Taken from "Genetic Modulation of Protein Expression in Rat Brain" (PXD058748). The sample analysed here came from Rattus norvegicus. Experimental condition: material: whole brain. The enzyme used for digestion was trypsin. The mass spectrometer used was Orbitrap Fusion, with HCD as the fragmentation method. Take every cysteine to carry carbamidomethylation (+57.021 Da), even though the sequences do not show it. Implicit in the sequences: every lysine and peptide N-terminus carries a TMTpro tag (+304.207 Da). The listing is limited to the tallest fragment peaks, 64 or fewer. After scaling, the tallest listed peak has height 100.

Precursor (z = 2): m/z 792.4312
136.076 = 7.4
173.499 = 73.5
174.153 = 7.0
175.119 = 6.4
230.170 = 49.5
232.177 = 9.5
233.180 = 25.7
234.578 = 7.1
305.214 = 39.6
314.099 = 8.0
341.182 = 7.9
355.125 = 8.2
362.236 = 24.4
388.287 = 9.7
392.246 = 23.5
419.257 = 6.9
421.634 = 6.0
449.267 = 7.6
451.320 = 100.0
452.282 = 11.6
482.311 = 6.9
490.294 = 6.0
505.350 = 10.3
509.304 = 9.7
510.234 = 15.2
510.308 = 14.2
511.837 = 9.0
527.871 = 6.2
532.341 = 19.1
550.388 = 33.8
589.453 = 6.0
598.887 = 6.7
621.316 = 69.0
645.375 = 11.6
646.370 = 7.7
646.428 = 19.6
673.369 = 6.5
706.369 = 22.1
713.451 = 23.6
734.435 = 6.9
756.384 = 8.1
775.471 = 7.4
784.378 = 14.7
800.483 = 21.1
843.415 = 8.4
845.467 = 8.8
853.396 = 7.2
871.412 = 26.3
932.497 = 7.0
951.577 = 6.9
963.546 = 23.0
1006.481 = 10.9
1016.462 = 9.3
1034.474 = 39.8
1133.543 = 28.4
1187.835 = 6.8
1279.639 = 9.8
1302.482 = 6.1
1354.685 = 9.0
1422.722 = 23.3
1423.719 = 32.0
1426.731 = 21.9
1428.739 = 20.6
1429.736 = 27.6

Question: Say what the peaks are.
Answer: 451.320 -> y1 +K | 550.388 -> y2 +V | 713.451 -> y3 +Y | 800.483 -> y4 +S | 963.546 -> y5 +Y | 392.246 -> b1 +S | 449.267 -> b2 +G | 621.316 -> b4 +GD | 784.378 -> b5 +Y | 871.412 -> b6 +S | 1034.474 -> b7 +Y | 1133.543 -> b8 +V | 853.396 -> b6-H2O | 1016.462 -> b7-H2O | 756.384 -> a5 | 843.415 -> a6 | 1006.481 -> a7 | 136.076 -> imm Y | 305.214 -> whole tag

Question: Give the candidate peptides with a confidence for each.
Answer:
- SGGDYSYVK 99%